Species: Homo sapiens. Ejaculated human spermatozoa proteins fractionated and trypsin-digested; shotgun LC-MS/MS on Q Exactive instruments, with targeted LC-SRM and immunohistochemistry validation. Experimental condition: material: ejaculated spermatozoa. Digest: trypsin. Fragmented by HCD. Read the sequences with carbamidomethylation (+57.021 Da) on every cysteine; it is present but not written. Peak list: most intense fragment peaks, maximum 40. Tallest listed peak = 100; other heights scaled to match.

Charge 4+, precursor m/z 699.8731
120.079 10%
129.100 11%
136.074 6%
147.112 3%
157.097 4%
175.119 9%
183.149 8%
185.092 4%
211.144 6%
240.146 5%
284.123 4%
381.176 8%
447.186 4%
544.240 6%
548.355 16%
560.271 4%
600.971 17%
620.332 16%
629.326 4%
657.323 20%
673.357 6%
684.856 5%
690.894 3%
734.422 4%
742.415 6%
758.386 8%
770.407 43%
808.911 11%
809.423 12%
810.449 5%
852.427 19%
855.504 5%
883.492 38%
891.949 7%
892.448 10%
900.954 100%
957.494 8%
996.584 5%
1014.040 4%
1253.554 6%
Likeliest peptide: LPPGEYIIIPSTFEPHRDADFLLR, very high
Elemental formula: C131H198N32O36; Calculated mass: 2795.4647 Da; Precursor error: -0.5 ppm; Backbone bonds with an ion: 13 of 23; Protein: Calpain-11 (CAPN11, Q9UMQ6); Protein positions: 514-537; Protein's organism: Homo sapiens; Observed mass: 2795.463 Da; Stretches of unproven order: L1-P2, P3-Y6, P15-D18, A19-D20, F21-L23
Assignments: 120.079 is imm(F) | 136.074 is imm(Y) | 157.097 is int PS-CO | 175.119 is y1 | 183.149 is a2 | 185.092 is int PS | 211.144 is b2 | 284.123 is int PGE | 381.176 is int PPGE | 447.186 is int PGEY | 544.240 is int PPGEY | 548.355 is y4 | 560.271 is int PGEYI | 600.971 is y15^3 | 620.332 is y10^2 | 629.326 is a6 | 657.323 is b6 | 673.357 is int PGEYII | 684.856 is y11^2 | 734.422 is y6 | 742.415 is a7 | 758.386 is y12^2 | 770.407 is b7 | 808.911 is y13^2 | 852.427 is y14^2 | 883.492 is b8 | 891.949 is y15-H2O^2 | 892.448 is y15-NH3^2 | 900.954 is y15^2 | 957.494 is y16^2 | 996.584 is b9 | 1014.040 is y17^2